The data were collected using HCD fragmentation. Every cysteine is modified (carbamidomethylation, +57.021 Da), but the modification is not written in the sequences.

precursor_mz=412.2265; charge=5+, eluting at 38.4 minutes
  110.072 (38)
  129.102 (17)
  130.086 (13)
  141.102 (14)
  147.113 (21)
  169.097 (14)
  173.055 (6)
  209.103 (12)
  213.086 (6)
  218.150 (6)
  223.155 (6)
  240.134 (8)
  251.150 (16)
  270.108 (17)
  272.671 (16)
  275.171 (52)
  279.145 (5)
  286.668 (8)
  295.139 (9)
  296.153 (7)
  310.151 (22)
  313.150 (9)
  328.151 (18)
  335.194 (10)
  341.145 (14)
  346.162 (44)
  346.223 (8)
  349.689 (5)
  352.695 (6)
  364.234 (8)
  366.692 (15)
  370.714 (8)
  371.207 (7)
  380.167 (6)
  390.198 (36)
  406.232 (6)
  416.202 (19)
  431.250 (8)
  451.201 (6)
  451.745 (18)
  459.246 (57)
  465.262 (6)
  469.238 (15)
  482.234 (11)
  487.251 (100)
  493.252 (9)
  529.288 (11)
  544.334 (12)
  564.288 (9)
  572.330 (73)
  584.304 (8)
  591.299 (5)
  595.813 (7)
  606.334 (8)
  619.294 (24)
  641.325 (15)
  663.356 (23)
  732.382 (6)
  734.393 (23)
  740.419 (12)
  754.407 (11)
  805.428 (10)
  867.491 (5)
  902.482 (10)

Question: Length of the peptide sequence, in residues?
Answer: A total of 21 residues.

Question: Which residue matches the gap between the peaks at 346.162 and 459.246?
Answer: For a gap of 113.084, the match is leucine or isoleucine (L/I), with residue mass 113.084.

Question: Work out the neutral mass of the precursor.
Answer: Neutral mass = 5 × (m/z − 1.00728) = 2056.096 Da.

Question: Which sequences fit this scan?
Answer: AHHLLPAAGGQHLLGPPDGAK [confident, 99%]

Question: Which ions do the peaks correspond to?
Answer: {"y5": 487.25, "b5": 572.33, "b4": 459.25, "y3": 275.17, "b3": 346.16, "imm(H)": 110.07, "y4": 390.20, "y16-H2O²⁺": 734.39, "y1": 147.11, "b3-H2O": 328.15, "y1-H2O": 129.10, "internal PDG": 270.11, "internal HL": 251.15, "y7": 641.33, "y5-H2O": 469.24, "internal PDGA": 341.15, "internal PA": 169.10, "internal PA-CO": 141.10, "y1-NH3": 130.09, "a5": 544.33, "b7": 740.42, "b2": 209.10, "y8": 754.41, "internal PAAGGQ": 482.23, "b6²⁺": 335.19, "b7²⁺": 370.71, "y6": 584.30, "internal PAA": 240.13, "internal HLL": 364.23, "a4": 431.25, "b5²⁺": 286.67, "b12²⁺": 595.81, "b8²⁺": 406.23, "internal HL-CO": 223.16, "internal PD": 213.09, "internal GGQH": 380.17, "y2": 218.15, "internal DG": 173.06, "y9": 867.49}

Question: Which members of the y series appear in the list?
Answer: y1, y2, y3, y4, y5, y6, y7, y8 and y9.

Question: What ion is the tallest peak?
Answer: The signal at m/z 487.251 is annotated y5: the last 5 residues (PDGAK), charge 1+.